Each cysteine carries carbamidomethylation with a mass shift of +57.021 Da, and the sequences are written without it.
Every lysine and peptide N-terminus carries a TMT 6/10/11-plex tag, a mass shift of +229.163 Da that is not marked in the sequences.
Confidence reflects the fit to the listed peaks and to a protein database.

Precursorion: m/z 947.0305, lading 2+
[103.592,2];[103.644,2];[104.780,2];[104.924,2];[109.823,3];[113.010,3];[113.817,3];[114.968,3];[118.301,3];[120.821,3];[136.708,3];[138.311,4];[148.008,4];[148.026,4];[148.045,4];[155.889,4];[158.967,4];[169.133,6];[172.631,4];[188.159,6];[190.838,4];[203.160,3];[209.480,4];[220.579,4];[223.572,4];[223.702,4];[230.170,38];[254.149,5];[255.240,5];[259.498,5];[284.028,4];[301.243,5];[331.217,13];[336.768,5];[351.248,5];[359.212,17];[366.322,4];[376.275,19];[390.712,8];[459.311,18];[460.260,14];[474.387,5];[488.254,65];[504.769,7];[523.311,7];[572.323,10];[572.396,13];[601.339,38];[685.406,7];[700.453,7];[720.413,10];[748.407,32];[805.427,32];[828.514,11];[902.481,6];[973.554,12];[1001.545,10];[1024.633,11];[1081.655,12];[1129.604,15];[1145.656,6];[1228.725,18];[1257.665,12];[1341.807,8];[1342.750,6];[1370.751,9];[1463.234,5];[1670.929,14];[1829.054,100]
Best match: EEIFGPVQQIM(+15.99)K 99%
Modified residues: oxidation on M11
Theoretical neutral mass: 1892.0483 Da
Matched intensity: 62%
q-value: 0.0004
Order not shown by the fragments: none
What each peak is:
mz,ion
376.275,y1
523.311,y2
1145.656,y8
359.212,b1
488.254,b2
601.339,b3
748.407,b4
805.427,b5
902.481,b6
1001.545,b7
1129.604,b8
1257.665,b9
1370.751,b10
459.311,y2-CH4SO
572.396,y3-CH4SO
700.453,y4-CH4SO
828.514,y5-CH4SO
1024.633,y7-CH4SO
1081.655,y8-CH4SO
1228.725,y9-CH4SO
1341.807,y10-CH4SO
331.217,a1
460.260,a2
720.413,a4
973.554,a7
1342.750,a10
254.149,GPV internal
230.170,cleaved tag

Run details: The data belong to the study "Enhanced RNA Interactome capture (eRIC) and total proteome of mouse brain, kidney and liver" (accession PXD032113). Sample organism: Mus musculus. Sample details: strain: C57BL/6J; genotype: wild type. The peptides result from digestion with trypsin. Recorded on Orbitrap Fusion Lumos.